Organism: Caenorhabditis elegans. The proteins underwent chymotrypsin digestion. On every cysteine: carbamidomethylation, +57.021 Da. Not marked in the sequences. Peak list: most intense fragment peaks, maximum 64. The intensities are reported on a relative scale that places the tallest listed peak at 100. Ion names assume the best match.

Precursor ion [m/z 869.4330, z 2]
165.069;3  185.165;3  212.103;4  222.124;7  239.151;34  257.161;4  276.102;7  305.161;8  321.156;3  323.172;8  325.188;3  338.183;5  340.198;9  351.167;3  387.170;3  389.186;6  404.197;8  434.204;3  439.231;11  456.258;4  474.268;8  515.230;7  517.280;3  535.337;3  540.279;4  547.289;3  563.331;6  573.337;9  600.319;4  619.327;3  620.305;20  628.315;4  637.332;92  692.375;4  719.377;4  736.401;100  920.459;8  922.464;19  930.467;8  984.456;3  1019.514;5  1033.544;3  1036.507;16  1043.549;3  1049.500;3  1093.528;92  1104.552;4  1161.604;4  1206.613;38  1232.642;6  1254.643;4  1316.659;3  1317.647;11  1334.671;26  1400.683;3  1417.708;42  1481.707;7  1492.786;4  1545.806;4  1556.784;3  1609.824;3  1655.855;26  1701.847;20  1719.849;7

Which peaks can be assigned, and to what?
239.151 = b2-18 | 257.161 = b2 | 276.102 = internal M[Oxidation]Q | 321.156 = y2-17 | 338.183 = y2 | 340.198 = b3-64 | 387.170 = b3-17 | 389.186 = internal M[Oxidation]QL | 404.197 = b3 | 439.231 = y3 | 456.258 = internal PTTR | 515.230 = b4-17 | 517.280 = internal KM[Oxidation]QL | 540.279 = y4 | 619.327 = y5-18 | 620.305 = y5-17 | 628.315 = b5-17 | 637.332 = y5 | 719.377 = y6-17 | 736.401 = y6 | 922.464 = y8 | 984.456 = b9-18 | 1036.507 = y9 | 1093.528 = y10 | 1206.613 = y11 | 1316.659 = y12-18 | 1317.647 = y12-17 | 1334.671 = y12 | 1400.683 = b13 | 1417.708 = y13-64 | 1481.707 = y13 | 1492.786 = b14-64 | 1545.806 = y14-64 | 1556.784 = b14

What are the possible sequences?
1. QKM[Oxidation]QLGNADVPTTRY: 99%